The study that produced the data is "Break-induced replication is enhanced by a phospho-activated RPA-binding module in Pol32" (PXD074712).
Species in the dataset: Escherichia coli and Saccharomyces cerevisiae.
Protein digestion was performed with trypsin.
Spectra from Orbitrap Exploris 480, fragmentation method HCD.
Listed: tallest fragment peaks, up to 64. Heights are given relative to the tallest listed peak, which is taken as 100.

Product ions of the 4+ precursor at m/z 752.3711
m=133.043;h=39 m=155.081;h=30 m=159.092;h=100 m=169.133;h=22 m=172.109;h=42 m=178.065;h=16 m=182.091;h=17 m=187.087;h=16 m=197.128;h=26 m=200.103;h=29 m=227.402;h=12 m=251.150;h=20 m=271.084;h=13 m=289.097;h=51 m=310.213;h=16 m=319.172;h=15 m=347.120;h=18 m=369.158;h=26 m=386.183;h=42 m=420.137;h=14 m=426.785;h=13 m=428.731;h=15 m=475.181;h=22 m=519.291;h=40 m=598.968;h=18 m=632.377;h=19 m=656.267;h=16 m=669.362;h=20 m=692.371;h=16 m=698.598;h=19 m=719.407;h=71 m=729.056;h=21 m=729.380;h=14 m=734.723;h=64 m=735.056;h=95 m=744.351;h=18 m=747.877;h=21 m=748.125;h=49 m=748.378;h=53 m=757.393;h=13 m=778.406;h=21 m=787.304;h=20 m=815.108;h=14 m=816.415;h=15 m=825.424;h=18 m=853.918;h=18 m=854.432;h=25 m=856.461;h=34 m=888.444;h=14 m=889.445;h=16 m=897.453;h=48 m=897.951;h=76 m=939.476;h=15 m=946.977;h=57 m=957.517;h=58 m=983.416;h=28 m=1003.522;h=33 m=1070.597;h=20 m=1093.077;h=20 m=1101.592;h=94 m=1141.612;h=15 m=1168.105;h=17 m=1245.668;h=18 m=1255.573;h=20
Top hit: QAWC[Carbamidomethyl]QMPVIVSGHENQAITHSITVGSR [very high, 99%]
Modifications: carbamidomethylation on C4
Elemental formula: C128H204N40O40S2
Calculated mass: 3005.4600 Da
Explained intensity: 81%
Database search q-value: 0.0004
Neutral mass: 3005.455 Da
Residues whose order the peaks leave open: Q1-A2, C4-Q5, P7-V8, H13-E14, N15-Q16, T23-V24, G25-R27
Assigned peaks: {"imm W": 159.092, "y21+++ iso1": 735.056, "y21++": 1101.592, "y17++ iso1": 897.951, "y7+": 719.407, "y21+++": 734.723, "y9+": 957.517, "y18++": 946.977, "y14-NH3++": 748.378, "int. C[Carbamidomethyl]Q": 289.097, "precursor-NH3++++": 748.125, "y17++": 897.453, "a2+": 172.109, "b3+": 386.183, "y5+": 519.291, "imm C(cam)": 133.043, "y8+": 856.461, "y19++": 1003.522, "b2+": 200.103, "b8-H2O+": 983.416, "b3-NH3+": 369.158, "int. PV": 197.128, "int. PV-CO": 169.133, "precursor-H2O++++": 747.877, "y22+++": 778.406, "b6-H2O+": 787.304, "y19+++": 669.362, "y21-NH3++": 1093.077, "y10+": 1070.597, "y6+": 632.377, "y15++": 825.424, "int. WC[Carbamidomethyl]": 347.120, "y16++": 853.918, "b2-H2O+": 182.091, "int. PVI": 310.213, "b5-H2O+": 656.267, "y13++": 692.371, "y8++": 428.731, "y11+": 1141.612, "y3+": 319.172, "y15-H2O++": 816.415, "y17-H2O++": 888.444, "int. C[Carbamidomethyl]QM": 420.137}